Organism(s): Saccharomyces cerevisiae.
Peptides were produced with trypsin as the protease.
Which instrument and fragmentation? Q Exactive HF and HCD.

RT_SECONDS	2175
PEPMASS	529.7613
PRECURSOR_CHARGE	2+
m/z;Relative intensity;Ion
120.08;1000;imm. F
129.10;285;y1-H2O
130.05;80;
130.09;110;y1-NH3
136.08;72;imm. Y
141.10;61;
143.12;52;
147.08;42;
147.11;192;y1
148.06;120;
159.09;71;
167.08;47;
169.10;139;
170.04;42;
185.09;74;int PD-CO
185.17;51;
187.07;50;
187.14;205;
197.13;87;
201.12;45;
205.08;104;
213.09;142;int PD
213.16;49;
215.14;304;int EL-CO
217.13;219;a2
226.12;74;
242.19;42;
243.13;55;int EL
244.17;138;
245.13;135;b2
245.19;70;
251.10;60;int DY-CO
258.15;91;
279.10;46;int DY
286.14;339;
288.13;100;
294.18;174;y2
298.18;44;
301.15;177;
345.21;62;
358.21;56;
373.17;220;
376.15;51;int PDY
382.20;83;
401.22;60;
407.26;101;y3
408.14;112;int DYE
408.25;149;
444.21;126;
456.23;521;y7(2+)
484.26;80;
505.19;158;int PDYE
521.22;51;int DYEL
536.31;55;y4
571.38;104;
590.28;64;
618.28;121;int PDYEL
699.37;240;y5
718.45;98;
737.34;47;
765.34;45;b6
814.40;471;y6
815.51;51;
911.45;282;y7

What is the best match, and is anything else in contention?
FPDYELFK (confidence 99%)

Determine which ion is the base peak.
The m/z 120.08 peak is imm. F, meaning the immonium ion of phenylalanine.